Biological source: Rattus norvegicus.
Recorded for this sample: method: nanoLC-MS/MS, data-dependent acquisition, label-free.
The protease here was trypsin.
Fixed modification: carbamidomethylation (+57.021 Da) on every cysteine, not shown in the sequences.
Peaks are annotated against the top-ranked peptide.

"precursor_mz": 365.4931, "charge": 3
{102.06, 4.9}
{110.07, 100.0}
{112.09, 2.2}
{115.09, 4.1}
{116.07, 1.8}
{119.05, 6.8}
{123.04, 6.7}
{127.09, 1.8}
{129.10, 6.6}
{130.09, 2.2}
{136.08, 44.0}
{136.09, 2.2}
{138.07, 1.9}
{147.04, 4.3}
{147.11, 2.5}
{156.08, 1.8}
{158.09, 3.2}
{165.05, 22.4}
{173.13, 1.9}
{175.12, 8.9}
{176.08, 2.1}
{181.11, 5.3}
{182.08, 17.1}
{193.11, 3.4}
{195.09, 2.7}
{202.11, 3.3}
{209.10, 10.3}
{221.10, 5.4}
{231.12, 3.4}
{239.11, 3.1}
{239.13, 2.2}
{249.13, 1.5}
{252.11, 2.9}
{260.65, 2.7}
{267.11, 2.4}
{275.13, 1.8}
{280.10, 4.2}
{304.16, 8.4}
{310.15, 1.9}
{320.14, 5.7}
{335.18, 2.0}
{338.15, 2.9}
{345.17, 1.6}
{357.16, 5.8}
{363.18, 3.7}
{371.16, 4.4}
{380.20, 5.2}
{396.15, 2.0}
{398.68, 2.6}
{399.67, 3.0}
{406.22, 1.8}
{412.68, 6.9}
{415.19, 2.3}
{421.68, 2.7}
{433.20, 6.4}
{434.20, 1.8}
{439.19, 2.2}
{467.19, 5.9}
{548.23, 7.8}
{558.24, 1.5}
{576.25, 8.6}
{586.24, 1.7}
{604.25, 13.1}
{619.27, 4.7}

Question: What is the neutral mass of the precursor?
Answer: 1093.457 Da, found by subtracting 1.00728 from the m/z and multiplying the difference by 3.

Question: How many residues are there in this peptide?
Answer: Residues: 9.

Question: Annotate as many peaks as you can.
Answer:
102.06  imm. E
110.07  imm. H
136.08  imm. Y
181.11  a2
182.08  y1
209.10  b2
221.10  internal HT-18
239.11  internal HT
267.11  internal EH
275.13  internal HH
310.15  a3
320.14  b3-18
338.15  b3
371.16  b6^2
396.15  internal EEH
412.68  b7-18^2
421.68  b7^2
439.19  a4
467.19  b4
576.25  a5
586.24  b5-18
604.25  b5

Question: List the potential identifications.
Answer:
- HAEEHHTAY, 0.99

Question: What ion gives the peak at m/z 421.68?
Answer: m/z 421.68 is labelled b7^2, which refers to the first 7 residues (HAEEHHT), charge 2+.

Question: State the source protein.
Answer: Murinoglobulin-1 (Mug1, Q03626), residues 439 to 447.

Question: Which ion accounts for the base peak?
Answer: m/z 110.07 is identified as imm. H, representing the immonium ion of histidine.